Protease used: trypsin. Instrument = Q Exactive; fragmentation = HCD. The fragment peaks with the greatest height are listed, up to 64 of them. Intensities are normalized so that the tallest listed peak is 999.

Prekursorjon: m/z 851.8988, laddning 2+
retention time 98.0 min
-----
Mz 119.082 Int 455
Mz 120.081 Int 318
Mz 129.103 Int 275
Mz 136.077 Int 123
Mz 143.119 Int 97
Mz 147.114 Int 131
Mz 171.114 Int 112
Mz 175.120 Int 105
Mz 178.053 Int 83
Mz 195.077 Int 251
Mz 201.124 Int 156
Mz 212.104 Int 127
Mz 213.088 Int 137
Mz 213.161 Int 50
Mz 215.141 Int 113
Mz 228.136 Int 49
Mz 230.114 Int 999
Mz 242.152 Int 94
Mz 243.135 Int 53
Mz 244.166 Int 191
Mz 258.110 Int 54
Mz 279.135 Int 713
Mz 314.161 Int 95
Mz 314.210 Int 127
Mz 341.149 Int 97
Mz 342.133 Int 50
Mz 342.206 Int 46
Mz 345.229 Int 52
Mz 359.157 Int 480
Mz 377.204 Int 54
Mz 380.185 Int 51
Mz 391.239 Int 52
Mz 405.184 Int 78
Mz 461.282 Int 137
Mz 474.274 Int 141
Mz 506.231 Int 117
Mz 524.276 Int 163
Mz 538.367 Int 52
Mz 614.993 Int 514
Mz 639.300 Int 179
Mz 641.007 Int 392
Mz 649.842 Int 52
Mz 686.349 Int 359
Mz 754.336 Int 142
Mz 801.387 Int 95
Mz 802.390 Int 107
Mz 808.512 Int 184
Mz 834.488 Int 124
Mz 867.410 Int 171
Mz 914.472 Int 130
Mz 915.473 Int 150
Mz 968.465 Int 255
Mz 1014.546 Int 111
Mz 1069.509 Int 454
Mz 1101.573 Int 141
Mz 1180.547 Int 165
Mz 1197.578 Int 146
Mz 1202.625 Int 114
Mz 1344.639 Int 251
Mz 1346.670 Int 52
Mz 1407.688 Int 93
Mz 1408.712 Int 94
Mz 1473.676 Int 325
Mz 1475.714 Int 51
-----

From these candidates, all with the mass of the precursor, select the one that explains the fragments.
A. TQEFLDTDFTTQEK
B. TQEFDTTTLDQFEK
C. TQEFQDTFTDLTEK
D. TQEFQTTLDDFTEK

The answer is TQEFQTTLDDFTEK, option D.

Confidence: secure, 99%
What each peak is: Imm-F 120.081; y1-18 129.103; y1 147.114; b2-18 212.104; b2-17 213.088; internal TL 215.141; b2 230.114; internal QE 258.110; b3-18 341.149; b3-17 342.133; b3 359.157; y3 377.204; b4 506.231; y4 524.276; y5 639.300; y6 754.336; y7 867.410; y8 968.465; y9 1069.509; y10-17 1180.547; y10 1197.578; y11 1344.639; y12 1473.676